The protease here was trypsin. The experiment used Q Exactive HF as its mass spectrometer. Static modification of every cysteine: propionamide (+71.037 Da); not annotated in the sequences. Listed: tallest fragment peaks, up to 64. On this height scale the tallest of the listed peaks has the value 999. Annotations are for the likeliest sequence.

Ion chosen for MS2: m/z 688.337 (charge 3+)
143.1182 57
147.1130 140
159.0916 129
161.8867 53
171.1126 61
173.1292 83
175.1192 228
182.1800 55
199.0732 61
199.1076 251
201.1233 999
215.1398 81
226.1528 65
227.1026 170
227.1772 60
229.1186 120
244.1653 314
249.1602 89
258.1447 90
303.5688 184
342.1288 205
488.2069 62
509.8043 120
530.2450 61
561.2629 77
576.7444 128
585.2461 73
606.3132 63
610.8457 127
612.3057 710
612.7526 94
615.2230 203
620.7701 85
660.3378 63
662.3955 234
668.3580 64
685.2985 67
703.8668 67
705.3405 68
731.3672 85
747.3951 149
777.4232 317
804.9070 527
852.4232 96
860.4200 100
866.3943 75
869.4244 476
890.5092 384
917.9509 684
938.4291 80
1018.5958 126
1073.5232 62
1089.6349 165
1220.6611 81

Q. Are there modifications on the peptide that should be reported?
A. No, nothing to report.

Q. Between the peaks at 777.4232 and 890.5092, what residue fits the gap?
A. Spacing 113.0860 -> leucine or isoleucine (L/I), residue mass 113.0841.

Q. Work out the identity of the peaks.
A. y1 (175.12); y5 (662.40); y6 (777.42); y7 (890.51); y8 (1018.60); y8++ (509.80); y9 (1089.63); y10 (1220.66); y10++ (610.85); y11++ (668.36); y12++ (703.87); y13++ (747.40); y14++ (804.91); y15++ (869.42); y16++ (917.95); y16+++ (612.31); b2 (229.12); y15-H2O++ (860.42); a2 (201.12); internal PE-CO (199.11); internal PE (227.10); internal PED (342.13); internal PEDSAD (615.22)

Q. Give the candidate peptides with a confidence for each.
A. DIPEDSADMAKLDFNLIR
Est. probability: 0.90